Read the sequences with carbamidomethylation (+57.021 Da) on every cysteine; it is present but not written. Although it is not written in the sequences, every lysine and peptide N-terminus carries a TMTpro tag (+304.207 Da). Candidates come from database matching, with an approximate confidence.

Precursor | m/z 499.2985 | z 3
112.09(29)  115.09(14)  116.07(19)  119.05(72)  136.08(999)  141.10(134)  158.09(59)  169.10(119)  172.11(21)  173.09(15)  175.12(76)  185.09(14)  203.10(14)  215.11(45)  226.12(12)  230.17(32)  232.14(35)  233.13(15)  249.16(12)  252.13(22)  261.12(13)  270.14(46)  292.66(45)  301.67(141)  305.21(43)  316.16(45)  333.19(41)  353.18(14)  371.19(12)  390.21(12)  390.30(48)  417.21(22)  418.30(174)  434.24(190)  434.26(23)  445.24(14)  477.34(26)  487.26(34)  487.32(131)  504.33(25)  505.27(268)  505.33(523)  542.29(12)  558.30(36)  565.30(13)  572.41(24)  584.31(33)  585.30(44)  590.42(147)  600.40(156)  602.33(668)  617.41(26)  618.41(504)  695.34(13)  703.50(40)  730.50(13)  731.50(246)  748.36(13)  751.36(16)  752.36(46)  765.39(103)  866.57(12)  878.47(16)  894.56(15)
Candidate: LSILYPATTGR (confidence 0.99)
PTMs: only the fixed ones
Molecular formula: C62[13C]7H115N15[15N]2O19
Mass error: +0.4 ppm
Explained intensity: 92%
Bonds covered: 10 of 10
Observed mass: 1494.874 Da
Order not fixed by the main ion series: none
Fragment annotation: 175.12 is y1 | 232.14 is y2 | 333.19 is y3 | 434.24 is y4 | 505.27 is y5 | 602.33 is y6 | 301.67 is y6(2+) | 765.39 is y7 | 878.47 is y8 | 418.30 is b1 | 505.33 is b2 | 618.41 is b3 | 731.50 is b4 | 894.56 is b5 | 158.09 is y1-17 | 215.11 is y2-17 | 316.16 is y3-17 | 417.21 is y4-17 | 487.26 is y5-18 | 584.31 is y6-18 | 585.30 is y6-17 | 292.66 is y6-18(2+) | 748.36 is y7-17 | 487.32 is b2-18 | 600.40 is b3-18 | 390.30 is a1 | 477.34 is a2 | 590.42 is a3 | 703.50 is a4 | 866.57 is a5 | 141.10 is int. PA-28 | 169.10 is int. PA | 173.09 is int. AT | 185.09 is int. TT-18 | 203.10 is int. TT | 233.13 is int. YP-28 | 252.13 is int. PAT-18 | 261.12 is int. YP | 270.14 is int. PAT | 371.19 is int. PATT | 112.09 is immonium R-17 | 136.08 is immonium Y | 305.21 is cleaved tag

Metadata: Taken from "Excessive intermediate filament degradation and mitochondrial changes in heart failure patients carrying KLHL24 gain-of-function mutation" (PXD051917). Species sampled: Homo sapiens. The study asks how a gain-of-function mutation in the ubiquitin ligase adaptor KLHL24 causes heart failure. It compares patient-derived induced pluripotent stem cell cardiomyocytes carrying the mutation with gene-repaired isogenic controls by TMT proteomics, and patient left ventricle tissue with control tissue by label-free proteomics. Protease: trypsin. These are HCD spectra acquired on Orbitrap Exploris 480.